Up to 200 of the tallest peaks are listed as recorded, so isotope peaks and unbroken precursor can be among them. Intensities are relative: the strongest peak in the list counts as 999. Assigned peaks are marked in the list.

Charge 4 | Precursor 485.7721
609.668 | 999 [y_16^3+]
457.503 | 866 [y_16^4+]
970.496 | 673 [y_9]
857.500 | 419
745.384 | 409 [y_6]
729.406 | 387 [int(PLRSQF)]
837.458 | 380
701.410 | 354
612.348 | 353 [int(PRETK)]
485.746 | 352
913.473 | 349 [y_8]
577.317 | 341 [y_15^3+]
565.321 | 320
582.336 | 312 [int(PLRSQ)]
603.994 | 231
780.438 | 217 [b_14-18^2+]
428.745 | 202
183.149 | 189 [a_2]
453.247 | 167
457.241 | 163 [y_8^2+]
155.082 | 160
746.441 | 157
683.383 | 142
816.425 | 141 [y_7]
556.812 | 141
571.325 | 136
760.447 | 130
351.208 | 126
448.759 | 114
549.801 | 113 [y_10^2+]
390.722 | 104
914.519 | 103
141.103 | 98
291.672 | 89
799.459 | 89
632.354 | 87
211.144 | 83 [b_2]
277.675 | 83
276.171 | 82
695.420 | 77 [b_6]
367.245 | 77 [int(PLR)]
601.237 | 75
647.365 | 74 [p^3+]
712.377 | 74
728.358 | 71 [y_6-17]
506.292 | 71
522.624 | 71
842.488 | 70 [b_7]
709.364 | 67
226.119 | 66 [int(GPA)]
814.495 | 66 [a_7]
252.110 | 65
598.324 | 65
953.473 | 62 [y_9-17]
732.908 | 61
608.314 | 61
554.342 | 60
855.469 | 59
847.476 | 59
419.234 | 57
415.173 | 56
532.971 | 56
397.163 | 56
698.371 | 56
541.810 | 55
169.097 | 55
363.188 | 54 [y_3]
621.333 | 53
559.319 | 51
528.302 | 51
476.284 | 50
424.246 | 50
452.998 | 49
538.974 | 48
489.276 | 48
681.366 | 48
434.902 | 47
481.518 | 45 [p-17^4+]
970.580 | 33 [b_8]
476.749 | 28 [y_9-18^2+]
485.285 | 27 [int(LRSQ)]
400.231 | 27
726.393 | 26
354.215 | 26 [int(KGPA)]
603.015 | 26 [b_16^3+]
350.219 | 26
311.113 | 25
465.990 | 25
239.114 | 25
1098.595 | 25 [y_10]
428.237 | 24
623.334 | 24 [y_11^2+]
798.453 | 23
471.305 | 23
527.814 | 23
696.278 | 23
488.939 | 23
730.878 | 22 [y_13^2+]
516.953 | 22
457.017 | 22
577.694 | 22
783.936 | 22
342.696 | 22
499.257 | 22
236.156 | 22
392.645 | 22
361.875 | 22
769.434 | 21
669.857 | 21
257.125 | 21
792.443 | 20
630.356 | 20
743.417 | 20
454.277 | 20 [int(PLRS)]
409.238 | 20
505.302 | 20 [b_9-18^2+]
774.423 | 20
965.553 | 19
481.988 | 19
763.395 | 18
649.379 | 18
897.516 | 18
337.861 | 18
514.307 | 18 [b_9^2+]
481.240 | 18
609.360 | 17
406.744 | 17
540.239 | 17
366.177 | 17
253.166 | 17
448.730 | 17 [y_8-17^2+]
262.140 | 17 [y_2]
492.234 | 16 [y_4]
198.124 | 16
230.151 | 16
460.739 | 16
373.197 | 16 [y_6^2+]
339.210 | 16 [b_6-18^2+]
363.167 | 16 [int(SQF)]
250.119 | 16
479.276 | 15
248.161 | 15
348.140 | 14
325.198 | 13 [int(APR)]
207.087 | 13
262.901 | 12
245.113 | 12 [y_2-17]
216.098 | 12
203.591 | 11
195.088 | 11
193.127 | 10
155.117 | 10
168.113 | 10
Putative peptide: LPLRSQFKGPAPRETKD (confident, 99%)
PTMs: none | Formula: C86H142N26O25 | Theoretical neutral mass: 1939.0639 Da | Precursor mass error: -2.4 ppm | Share of listed intensity explained: 49% | Cleavages seen: 13 of 16 | Taxon: Mus musculus | Precursor neutral mass: 1939.059 Da | Order taken from the database: L3-R4, S5-Q6, P12-R13

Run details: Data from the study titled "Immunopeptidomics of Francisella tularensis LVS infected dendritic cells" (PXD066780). No protease step here; the peptides were measured undigested. Source instrument: Q Exactive.